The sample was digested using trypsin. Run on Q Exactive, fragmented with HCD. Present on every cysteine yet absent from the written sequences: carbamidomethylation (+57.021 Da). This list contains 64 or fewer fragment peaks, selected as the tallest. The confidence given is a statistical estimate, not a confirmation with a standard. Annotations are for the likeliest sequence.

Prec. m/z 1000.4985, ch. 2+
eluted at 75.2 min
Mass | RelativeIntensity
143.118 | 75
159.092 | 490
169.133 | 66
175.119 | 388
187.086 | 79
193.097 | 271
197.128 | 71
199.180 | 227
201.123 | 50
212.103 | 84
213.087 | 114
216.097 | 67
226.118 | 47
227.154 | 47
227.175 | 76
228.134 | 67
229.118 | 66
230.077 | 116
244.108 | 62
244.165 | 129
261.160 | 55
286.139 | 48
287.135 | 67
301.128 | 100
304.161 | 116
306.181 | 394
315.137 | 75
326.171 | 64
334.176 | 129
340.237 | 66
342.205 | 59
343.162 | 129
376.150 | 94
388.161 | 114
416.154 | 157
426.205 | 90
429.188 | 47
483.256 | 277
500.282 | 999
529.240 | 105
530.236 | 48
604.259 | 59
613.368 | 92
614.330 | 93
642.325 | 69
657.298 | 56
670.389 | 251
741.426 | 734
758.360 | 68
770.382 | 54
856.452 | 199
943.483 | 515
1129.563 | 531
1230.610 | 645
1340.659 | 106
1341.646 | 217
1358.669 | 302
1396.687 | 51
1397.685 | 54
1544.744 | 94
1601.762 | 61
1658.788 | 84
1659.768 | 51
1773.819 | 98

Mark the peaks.
159.092 = immonium W; 169.133 = int. PV-CO; 175.119 = y1; 197.128 = int. PV; 199.180 = a2; 201.123 = int. LD-CO; 227.175 = b2; 229.118 = int. LD; 230.077 = int. DGG; 244.108 = int. GW; 286.139 = int. LDG; 287.135 = y2-NH3; 301.128 = int. GGW; 304.161 = y2; 326.171 = int. PVE; 342.205 = b3; 343.162 = int. LDGG; 416.154 = int. DGGW; 429.188 = int. GGWQ; 483.256 = y4-NH3; 500.282 = y4; 613.368 = y5; 614.330 = a6; 642.325 = b6; 670.389 = y6; 741.426 = y7; 770.382 = b7; 856.452 = y8; 943.483 = y9; 1129.563 = y10; 1230.610 = y11; 1340.659 = y12-H2O; 1341.646 = y12-NH3; 1358.669 = y12; 1544.744 = y13; 1601.762 = y14; 1658.788 = y15; 1773.819 = y16

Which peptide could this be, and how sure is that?
1) LLDGGWQTWSDAGLPVER [very high]

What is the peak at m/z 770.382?
m/z 770.382 is due to b7, that is, the first 7 residues (LLDGGWQ), charge 1+.

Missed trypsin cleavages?
Missed cleavages: none.

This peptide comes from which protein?
Thiosulfate sulfurtransferase YnjE (ynjE, P78067), residues 253 to 270.